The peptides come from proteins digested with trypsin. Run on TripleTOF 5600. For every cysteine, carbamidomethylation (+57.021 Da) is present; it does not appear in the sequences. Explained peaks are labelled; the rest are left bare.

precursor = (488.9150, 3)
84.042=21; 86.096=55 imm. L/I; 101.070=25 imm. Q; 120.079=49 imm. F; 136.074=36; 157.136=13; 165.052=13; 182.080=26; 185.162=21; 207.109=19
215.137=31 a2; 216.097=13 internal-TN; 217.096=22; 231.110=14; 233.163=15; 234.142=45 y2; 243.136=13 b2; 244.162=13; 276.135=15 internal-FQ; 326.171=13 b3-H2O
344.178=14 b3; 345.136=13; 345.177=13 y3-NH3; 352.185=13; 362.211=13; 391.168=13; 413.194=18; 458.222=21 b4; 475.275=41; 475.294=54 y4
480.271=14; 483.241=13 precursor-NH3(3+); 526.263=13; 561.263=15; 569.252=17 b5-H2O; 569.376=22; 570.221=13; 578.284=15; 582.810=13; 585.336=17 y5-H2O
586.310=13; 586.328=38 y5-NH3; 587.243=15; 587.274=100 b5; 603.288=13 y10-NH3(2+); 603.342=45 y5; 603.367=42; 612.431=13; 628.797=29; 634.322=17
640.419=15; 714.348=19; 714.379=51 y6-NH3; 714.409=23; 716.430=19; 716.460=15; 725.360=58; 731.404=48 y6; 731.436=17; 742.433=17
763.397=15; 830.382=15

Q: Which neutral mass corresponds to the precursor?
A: 1463.723 Da; that is (m/z − 1.00728) times 3.

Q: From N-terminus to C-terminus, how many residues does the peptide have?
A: The peptide has 12 residues.

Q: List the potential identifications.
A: LETNEFQQLQSK
Confidence: 0.99

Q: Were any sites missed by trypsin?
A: No site was missed.